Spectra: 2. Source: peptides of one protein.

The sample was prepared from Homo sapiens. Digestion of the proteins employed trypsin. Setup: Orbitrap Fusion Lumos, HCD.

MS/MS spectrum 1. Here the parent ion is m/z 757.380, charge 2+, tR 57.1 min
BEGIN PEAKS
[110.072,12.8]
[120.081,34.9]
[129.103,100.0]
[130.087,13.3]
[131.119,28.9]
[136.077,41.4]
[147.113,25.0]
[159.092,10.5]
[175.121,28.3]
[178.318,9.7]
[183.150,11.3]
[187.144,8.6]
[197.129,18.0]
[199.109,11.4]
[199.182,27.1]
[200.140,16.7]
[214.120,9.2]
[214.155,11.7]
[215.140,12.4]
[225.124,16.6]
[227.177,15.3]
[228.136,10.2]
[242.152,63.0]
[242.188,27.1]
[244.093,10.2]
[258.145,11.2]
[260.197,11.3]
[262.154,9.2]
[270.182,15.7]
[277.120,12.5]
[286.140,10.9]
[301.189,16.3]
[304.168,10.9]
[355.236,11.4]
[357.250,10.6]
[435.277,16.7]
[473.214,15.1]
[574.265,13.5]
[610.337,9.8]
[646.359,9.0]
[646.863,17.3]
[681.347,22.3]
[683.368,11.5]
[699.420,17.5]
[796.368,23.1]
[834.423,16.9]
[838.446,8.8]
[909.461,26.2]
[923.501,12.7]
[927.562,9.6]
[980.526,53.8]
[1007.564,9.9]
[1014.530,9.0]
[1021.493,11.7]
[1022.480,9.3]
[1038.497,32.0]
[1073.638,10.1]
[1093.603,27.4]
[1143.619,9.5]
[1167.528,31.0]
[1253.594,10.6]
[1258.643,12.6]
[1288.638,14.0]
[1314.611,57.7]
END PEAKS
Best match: AKFEELN[Deamidated]MDLFR
Chance of being right: 98%
Close rivals: none close
Interpreted peaks: 120.081 = F immonium | 175.121 = y1 | 200.140 = b2 | 435.277 = y3 | 681.347 = y5 | 796.368 = y6 | 909.461 = y7 | 1038.497 = y8 | 1167.528 = y9 | 1314.611 = y10

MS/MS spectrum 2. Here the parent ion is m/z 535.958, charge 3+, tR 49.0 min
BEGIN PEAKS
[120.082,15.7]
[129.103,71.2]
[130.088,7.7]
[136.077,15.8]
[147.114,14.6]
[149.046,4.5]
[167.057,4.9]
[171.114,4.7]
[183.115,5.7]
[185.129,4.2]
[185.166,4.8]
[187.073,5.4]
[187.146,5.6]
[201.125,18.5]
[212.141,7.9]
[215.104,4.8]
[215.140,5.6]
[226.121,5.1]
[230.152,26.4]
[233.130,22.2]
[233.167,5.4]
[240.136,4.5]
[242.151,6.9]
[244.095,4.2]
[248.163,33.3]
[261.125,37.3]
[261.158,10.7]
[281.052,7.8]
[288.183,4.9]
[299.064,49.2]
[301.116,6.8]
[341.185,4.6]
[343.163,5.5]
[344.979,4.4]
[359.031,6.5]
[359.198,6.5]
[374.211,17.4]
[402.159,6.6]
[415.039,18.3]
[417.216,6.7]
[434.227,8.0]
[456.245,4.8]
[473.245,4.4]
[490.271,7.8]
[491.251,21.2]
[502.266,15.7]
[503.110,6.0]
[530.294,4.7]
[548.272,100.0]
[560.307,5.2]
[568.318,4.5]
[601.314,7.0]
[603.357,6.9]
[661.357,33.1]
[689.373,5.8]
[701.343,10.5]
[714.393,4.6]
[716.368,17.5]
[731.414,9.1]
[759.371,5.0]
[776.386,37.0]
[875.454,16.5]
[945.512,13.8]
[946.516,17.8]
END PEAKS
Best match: TKPYIQVDIGGGQ[Deamidated]TK
Chance of being right: 95%
Close rivals: none close
Interpreted peaks: 129.103 = y1-H2O | 130.088 = y1-NH3 | 136.077 = Y immonium | 147.114 = y1 | 171.114 = IG internal | 187.073 = GQ[Deamidated] internal | 212.141 = b2-H2O | 215.104 = VD internal | 230.152 = b2 | 233.130 = PY-CO internal | 242.151 = IQ internal | 244.095 = GGQ[Deamidated] internal | 248.163 = y2 | 261.125 = PY internal | 301.116 = GGGQ[Deamidated] internal | 343.163 = QVD internal | 359.198 = y3-H2O | 374.211 = PYI internal | 434.227 = y4 | 473.245 = b4-NH3 | 490.271 = b4 | 491.251 = y5 | 502.266 = y10^2 | 548.272 = y6 | 603.357 = b5 | 661.357 = y7 | 714.393 = b6-NH3 | 716.368 = PYIQVD internal | 731.414 = b6 | 776.386 = y8 | 875.454 = y9 | 945.512 = b8

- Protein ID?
  Endoplasmic reticulum chaperone BiP (HSPA5, P11021).

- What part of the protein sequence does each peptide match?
  TKPYIQVDIGGGQTK (124-138), AKFEELNMDLFR (325-336).

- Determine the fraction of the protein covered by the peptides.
  Residues covered: 27; residues in the protein: 654; coverage: 4%.